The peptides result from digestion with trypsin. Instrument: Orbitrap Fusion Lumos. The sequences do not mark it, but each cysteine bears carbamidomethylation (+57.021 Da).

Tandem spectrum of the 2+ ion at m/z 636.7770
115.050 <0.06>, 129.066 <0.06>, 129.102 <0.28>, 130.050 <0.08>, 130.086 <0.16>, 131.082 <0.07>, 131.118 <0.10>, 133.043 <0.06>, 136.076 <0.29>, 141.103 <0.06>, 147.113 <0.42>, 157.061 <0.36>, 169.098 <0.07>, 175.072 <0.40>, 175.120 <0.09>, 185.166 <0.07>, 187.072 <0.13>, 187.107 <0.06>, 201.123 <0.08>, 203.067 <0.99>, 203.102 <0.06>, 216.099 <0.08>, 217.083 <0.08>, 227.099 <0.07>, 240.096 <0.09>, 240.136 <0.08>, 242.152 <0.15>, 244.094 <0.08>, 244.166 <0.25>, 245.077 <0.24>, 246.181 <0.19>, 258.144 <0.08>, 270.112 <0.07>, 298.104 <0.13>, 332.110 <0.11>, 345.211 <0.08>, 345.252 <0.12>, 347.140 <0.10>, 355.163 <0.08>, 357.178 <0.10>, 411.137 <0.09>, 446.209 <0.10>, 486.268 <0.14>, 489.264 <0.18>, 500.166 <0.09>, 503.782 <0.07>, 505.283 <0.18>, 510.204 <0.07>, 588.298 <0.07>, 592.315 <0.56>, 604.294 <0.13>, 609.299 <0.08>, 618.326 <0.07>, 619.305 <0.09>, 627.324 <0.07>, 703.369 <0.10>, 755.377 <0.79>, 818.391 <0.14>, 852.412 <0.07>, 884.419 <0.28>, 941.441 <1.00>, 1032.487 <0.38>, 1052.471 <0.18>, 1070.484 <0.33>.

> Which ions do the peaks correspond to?
m/z 129.102: y1-H2O
m/z 130.086: y1-NH3
m/z 133.043: imm C(cam)
m/z 136.076: imm Y
m/z 147.113: y1
m/z 175.072: a2
m/z 187.072: int EG
m/z 203.067: b2
m/z 217.083: int DE-CO
m/z 245.077: int DE
m/z 246.181: y2
m/z 332.110: b3
m/z 345.252: y3
m/z 347.140: int SCV
m/z 411.137: int YSC
m/z 446.209: int SCVV
m/z 500.166: b5-H2O
m/z 505.283: y4
m/z 510.204: int YSCV
m/z 592.315: y5
m/z 755.377: y6
m/z 884.419: y7
m/z 941.441: y8
m/z 1052.471: y9-H2O
m/z 1070.484: y9

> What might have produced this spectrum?
SDEGEYSCVVK
P(correct): 99%
Competing matches: n/a

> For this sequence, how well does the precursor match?
Theoretical m/z 636.7743; mass error +4.3 ppm.

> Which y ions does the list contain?
y1, y2, y3, y4, y5, y6, y7, y8 and y9.